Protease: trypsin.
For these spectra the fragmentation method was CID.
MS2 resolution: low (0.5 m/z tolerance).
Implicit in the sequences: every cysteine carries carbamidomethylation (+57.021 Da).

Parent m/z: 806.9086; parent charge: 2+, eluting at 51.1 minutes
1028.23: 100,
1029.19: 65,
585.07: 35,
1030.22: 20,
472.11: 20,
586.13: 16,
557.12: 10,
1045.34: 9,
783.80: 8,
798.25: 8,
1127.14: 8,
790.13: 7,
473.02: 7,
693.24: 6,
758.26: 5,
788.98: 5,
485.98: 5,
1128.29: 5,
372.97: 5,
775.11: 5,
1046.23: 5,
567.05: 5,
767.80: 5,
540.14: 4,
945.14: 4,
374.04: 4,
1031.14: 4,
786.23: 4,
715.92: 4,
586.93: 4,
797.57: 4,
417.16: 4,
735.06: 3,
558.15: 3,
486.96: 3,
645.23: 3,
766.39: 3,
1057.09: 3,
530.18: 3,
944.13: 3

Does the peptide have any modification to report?
No, there is none to report.

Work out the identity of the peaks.
417.16 = y(4); 530.18 = y(5) +I; 645.23 = y(6) +D; 1028.23 = y(10); 485.98 = b(4); 585.07 = b(5) +V; 567.05 = b(5)-H2O; 557.12 = a(5); 586.13 = b(5)+i; 1029.19 = y(10)+i

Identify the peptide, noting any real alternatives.
IGEWVPTNADINAGR
Est. probability: 99%
Other contenders: -